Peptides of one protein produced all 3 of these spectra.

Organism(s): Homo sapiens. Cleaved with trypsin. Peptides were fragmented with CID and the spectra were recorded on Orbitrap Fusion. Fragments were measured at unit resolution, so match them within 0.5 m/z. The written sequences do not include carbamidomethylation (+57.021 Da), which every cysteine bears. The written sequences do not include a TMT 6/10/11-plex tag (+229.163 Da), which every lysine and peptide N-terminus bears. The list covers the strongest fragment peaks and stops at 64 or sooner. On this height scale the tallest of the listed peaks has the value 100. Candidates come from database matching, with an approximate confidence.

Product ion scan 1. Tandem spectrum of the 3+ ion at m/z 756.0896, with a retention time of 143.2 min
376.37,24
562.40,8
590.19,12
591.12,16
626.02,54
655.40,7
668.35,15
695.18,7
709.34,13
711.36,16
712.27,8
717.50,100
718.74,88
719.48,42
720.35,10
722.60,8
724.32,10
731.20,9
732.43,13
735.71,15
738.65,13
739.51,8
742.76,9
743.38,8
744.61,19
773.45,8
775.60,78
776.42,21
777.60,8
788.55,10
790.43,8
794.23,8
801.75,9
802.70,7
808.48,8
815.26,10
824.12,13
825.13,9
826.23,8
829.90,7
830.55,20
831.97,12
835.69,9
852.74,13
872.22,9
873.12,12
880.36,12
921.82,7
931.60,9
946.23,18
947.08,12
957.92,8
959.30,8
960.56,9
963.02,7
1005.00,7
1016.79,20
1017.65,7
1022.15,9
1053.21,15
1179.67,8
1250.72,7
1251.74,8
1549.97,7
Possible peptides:
- EALETSVGYAWLPLMK (very strong, 99%)
Labelled peaks: 376.37 -> y1, 590.19 -> b9 2+, 626.02 -> y8 2+ or b10 2+, 717.50 -> y4, 738.65 -> y11-H2O 2+, 773.45 -> b5, 775.60 -> b12 2+, 815.26 -> b13-H2O 2+, 824.12 -> b13 2+, 830.55 -> y5, 880.36 -> b14 2+, 931.60 -> a7, 1016.79 -> y6, 1017.65 -> y6 iso1, 1179.67 -> b9, 1549.97 -> b12

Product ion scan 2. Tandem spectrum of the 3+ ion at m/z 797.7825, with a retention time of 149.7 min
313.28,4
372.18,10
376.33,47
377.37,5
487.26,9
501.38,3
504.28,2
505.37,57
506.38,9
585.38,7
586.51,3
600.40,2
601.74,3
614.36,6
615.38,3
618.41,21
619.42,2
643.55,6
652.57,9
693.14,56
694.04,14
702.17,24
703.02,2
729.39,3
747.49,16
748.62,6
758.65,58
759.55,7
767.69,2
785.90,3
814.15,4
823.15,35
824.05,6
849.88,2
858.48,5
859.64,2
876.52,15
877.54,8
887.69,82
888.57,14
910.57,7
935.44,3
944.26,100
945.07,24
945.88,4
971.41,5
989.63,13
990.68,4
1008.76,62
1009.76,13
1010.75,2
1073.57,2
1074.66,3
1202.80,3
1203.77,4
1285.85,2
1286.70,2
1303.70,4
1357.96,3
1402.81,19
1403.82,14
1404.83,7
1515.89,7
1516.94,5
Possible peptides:
- LLEPLDYETVIEELEK (very strong, 99%)
Labelled peaks: 376.33 -> y1, 377.37 -> y1 iso1, 487.26 -> y2-H2O, 505.37 -> y2, 506.38 -> y2 iso1, 585.38 -> b3, 600.40 -> y3-H2O, 618.41 -> y3, 619.42 -> y3 iso1, 643.55 -> b9-H2O 2+, 652.57 -> b9 2+, 693.14 -> b10-H2O 2+, 702.17 -> b10 2+, 729.39 -> y4-H2O, 747.49 -> y4, 748.62 -> y4 iso1, 758.65 -> b11 2+, 814.15 -> b12-H2O 2+, 823.15 -> b12 2+, 858.48 -> y5-H2O, 859.64 -> y5-H2O iso1, 876.52 -> y5, 877.54 -> y5 iso1, 887.69 -> b13 2+, 910.57 -> b6, 944.26 -> b14 2+, 989.63 -> y6, 990.68 -> y6 iso1, 1008.76 -> b15 2+, 1073.57 -> b7, 1202.80 -> b8, 1303.70 -> b9, 1402.81 -> b10, 1403.82 -> b10 iso1, 1515.89 -> b11, 1516.94 -> b11 iso1

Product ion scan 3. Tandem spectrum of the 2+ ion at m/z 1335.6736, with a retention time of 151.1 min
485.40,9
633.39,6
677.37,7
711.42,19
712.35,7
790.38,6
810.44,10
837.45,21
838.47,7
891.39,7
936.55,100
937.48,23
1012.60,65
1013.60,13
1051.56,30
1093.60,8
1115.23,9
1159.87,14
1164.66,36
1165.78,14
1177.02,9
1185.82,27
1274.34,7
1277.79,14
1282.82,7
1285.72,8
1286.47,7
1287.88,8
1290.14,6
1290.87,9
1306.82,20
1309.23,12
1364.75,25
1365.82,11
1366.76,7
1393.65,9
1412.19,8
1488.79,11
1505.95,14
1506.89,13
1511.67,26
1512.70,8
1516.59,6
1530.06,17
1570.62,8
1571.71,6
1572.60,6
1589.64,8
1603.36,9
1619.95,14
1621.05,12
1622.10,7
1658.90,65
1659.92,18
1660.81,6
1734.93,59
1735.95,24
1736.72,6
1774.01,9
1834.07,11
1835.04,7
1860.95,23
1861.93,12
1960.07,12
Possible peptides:
- APSPEVSDFFSILDVCLQNFR (very strong, 99%)
Labelled peaks: 485.40 -> b3, 677.37 -> y5, 711.42 -> b5, 712.35 -> b5 iso1, 810.44 -> b6, 837.45 -> y6, 838.47 -> y6 iso1, 936.55 -> y7, 937.48 -> y7 iso1, 1012.60 -> b8, 1013.60 -> b8 iso1, 1051.56 -> y8, 1093.60 -> y18 2+, 1164.66 -> y9, 1165.78 -> y9 iso1, 1185.82 -> y20 2+, 1277.79 -> y10, 1306.82 -> b10, 1364.75 -> y11, 1365.82 -> y11 iso1, 1393.65 -> b11, 1488.79 -> b12-H2O, 1619.95 -> b13, 1621.05 -> b13 iso1, 1658.90 -> y13, 1659.92 -> y13 iso1, 1734.93 -> b14, 1735.95 -> b14 iso1, 1774.01 -> y14, 1834.07 -> b15, 1835.04 -> b15 iso1, 1860.95 -> y15, 1861.93 -> y15 iso1, 1960.07 -> y16

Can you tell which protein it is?
Dedicator of cytokinesis protein 10 (DOCK10, Q96BY6).